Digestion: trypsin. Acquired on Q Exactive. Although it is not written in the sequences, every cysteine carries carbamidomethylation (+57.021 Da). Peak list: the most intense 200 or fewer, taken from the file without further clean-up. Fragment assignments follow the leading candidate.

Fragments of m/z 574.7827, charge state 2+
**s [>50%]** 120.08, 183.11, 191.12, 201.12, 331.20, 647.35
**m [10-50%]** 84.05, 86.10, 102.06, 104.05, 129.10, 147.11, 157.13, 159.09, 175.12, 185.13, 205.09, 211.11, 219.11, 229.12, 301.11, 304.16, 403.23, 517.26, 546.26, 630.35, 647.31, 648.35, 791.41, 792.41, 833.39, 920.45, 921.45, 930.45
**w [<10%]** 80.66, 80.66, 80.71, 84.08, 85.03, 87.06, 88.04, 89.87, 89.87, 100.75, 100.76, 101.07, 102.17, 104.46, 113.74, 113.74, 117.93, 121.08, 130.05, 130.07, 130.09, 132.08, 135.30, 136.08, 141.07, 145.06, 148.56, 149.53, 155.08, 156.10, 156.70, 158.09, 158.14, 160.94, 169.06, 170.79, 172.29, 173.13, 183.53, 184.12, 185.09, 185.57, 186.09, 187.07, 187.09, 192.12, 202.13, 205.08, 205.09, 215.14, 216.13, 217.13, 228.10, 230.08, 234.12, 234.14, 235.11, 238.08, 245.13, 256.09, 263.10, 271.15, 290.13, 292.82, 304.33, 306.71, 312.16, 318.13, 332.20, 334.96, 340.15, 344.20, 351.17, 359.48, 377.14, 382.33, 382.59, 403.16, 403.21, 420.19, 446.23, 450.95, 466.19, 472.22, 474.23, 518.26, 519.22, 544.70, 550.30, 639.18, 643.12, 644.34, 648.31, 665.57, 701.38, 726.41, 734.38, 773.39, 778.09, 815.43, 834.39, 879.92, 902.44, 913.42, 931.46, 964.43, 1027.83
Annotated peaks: K-17 immonium = 84.08, L/I immonium = 86.10, N immonium = 87.06, D immonium = 88.04, F immonium = 120.08, F immonium isotope = 121.08, y1-18 = 129.10, y1-17 = 130.09, y1 = 147.11, a2 = 191.12, a2 isotope = 192.12, y2-18 = 216.13, b2 = 219.11, y2 = 234.14, int(DNA) = 301.11, y3 = 331.20, y3 isotope = 332.20, int(FDN) = 377.14, y4 = 446.23, y5 = 517.26, y5 isotope = 518.26, b5 = 519.22, y6 = 630.35, y7 = 701.38, y8 = 815.43, y9-17 = 913.42, y9 = 930.45, y9 isotope = 931.46
Putative IDs:
  AFDNALADPSK (0.99)
Modifications: none
Formula: C50H77N13O18
Theoretical neutral mass: 1147.5510 Da
Backbone bonds with an ion: 9 of 10
Residues the ladder does not order: A1-F2